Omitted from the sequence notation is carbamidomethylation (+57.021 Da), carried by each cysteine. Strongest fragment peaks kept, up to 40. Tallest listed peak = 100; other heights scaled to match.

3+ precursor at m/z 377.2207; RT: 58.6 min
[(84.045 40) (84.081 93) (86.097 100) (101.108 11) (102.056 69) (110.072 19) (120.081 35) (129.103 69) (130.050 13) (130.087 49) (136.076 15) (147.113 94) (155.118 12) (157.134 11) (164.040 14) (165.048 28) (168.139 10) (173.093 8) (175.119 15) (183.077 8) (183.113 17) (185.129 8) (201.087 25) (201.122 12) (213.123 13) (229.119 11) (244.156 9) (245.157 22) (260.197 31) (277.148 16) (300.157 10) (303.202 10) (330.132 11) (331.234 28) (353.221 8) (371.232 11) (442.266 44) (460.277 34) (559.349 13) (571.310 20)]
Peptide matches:
- KIEAEVEALK	secure, 99%
Chemical formula: C50H88N12O17; Mass error: +1.1 ppm; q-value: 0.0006; Order taken from the database: K1-E3
Ion assignments:
[(84.045 40)(imm E-18) (84.081 93)(imm K-17) (86.097 100)(imm L/I) (101.108 11)(a1) (102.056 69)(imm E) (110.072 19)(?) (120.081 35)(?) (129.103 69)(y1-18) (130.050 13)(?) (130.087 49)(y1-17) (136.076 15)(?) (147.113 94)(y1) (155.118 12)(?) (157.134 11)(int. AL-28) (164.040 14)(?) (165.048 28)(?) (168.139 10)(?) (173.093 8)(int. EA-28) (175.119 15)(?) (183.077 8)(int. EA-18) (183.113 17)(?) (185.129 8)(int. AL) (201.087 25)(int. EA) (201.122 12)(int. EV-28) (213.123 13)(b4-17^2) (229.119 11)(int. EV) (244.156 9)(?) (245.157 22)(?) (260.197 31)(y2) (277.148 16)(?) (300.157 10)(int. AEV) (303.202 10)(?) (330.132 11)(int. EAE) (331.234 28)(y3) (353.221 8)(b3-18) (371.232 11)(b3) (442.266 44)(b4) (460.277 34)(y4) (559.349 13)(y5) (571.310 20)(b5)]

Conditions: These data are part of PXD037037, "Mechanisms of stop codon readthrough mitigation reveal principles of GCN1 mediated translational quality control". Species in the dataset: Caenorhabditis elegans and Homo sapiens. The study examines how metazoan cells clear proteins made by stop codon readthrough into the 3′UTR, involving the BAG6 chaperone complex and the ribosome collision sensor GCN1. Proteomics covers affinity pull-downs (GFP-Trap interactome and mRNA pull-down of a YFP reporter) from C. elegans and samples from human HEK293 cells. Cleaved with trypsin. Note that the data were acquired on Q Exactive HF with HCD fragmentation.